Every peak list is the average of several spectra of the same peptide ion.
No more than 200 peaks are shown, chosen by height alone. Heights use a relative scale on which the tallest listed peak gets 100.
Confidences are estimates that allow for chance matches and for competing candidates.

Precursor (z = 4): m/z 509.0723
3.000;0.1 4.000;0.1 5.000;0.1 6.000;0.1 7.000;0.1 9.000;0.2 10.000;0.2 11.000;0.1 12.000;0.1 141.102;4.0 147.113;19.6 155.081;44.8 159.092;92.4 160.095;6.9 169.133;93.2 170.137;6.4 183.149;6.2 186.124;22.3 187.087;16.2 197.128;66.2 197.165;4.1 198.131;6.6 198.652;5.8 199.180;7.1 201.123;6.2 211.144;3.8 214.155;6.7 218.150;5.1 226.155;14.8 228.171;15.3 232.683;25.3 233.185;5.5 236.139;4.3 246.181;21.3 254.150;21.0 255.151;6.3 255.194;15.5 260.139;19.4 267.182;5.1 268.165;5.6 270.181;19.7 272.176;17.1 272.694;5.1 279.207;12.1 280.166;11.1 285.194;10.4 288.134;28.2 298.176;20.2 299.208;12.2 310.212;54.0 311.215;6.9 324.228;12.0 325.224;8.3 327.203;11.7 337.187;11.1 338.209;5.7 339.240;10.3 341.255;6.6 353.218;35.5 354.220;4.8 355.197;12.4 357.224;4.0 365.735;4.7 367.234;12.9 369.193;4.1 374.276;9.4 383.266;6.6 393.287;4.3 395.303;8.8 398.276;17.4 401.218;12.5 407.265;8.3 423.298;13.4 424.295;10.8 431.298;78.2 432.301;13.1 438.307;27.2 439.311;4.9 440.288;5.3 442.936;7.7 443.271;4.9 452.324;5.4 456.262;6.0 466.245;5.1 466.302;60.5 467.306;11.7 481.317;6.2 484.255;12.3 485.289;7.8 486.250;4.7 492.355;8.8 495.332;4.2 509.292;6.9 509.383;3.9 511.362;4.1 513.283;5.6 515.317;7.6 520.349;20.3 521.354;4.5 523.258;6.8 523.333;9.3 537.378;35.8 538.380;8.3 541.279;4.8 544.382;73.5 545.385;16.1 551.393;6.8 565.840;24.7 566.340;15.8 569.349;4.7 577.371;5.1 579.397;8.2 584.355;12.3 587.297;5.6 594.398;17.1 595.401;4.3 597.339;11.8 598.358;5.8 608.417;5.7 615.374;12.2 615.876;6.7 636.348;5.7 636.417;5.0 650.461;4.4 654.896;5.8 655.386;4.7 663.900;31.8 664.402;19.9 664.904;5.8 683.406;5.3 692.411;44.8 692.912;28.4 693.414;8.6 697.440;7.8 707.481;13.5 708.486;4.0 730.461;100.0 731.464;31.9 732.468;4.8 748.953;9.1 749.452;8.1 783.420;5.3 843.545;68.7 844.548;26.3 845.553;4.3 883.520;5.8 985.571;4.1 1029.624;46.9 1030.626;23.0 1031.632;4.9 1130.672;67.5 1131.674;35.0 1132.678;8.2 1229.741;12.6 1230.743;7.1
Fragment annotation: 147.113 is y1 +K, 246.181 is y2 +V, 374.276 is y3 +K, 431.298 is y4 +G, 544.382 is y5 +L, 272.694 is y5²⁺, 730.461 is y6 +W, 365.735 is y6²⁺, 843.545 is y7 +L, 1029.624 is y8 +W, 515.317 is y8²⁺, 1130.672 is y9 +T, 565.840 is y9²⁺, 1229.741 is y10 +V, 615.374 is y10²⁺, 663.900 is y11²⁺ +P, 442.936 is y11³⁺, 692.411 is y12²⁺ +G, 748.953 is y13²⁺ +L, 228.171 is b2 +VK, 325.224 is b3 +P, 424.295 is b4 +V, 537.378 is b5 +L, 650.461 is b6 +L, 707.481 is b7 +G, 357.224 is y6-NH3²⁺, 654.896 is y11-H2O²⁺, 655.386 is y11-NH3²⁺, 683.406 is y12-H2O²⁺, 211.144 is b2-NH3, 407.265 is b4-NH3, 520.349 is b5-NH3, 509.383 is a5, 155.081 is internal-GP, 169.133 is internal-PV-CO, 186.124 is internal-GK, 197.128 is internal-PV, 201.123 is internal-VT, 226.155 is internal-KP, 254.150 is internal-GPV, 260.139 is internal-TW-CO, 268.165 is internal-LGP, 280.166 is internal-PVT-H2O, 285.194 is internal-GKV, 288.134 is internal-TW, 298.176 is internal-PVT, 299.208 is internal-LGK, 310.212 is internal-PVL, 355.197 is internal-GPVT, 367.234 is internal-LGPV, 383.266 is internal-VLLG, 398.276 is internal-LGKV, 401.218 is internal-TWL, 423.298 is internal-PVLL, 438.307 is internal-KPVL, 484.255 is internal-PVTW, 485.289 is internal-WLGK, 486.250 is internal-WLW, 577.371 is internal-PVLLGP, 587.297 is internal-TWLW, 597.339 is internal-PVTWL, 783.420 is internal-PVTWLW, 159.092 is imm. W, 160.095 is imm. W iso1, 170.137 is internal-PV-CO iso1, 198.131 is internal-PV iso1, 255.151 is internal-GPV iso1, 311.215 is internal-PVL iso1, 432.301 is y4 iso1, 439.311 is internal-KPVL iso1, 443.271 is y11³⁺ iso1, 521.354 is b5-NH3 iso1, 538.380 is b5 iso1, 545.385 is y5 iso1, 566.340 is y9²⁺ iso1, 615.876 is y10²⁺ iso1, 664.402 is y11²⁺ iso1, 664.904 is y11²⁺ iso2, 692.912 is y12²⁺ iso1, 693.414 is y12²⁺ iso2, 708.486 is b7 iso1, 731.464 is y6 iso1, 732.468 is y6 iso2, 749.452 is y13²⁺ iso1, 844.548 is y7 iso1, 845.553 is y7 iso2, 1030.626 is y8 iso1, 1031.632 is y8 iso2, 1131.674 is y9 iso1, 1132.678 is y9 iso2, 1230.743 is y10 iso1
Best match: VKPVLLGPVTWLWLGKVK
Posterior probability: 99%
Other possibilities: -
Chemical formula: C102H165N23O20
Explained intensity: 78%
Protein: 5-methyltetrahydropteroyltriglutamate--homocysteine methyltransferase (metE, P25665)
Protein positions: 157-174
Taxon: Escherichia coli
Stretches of unproven order: V1-K2

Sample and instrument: The sample comes from Escherichia coli. For these spectra the fragmentation method was HCD.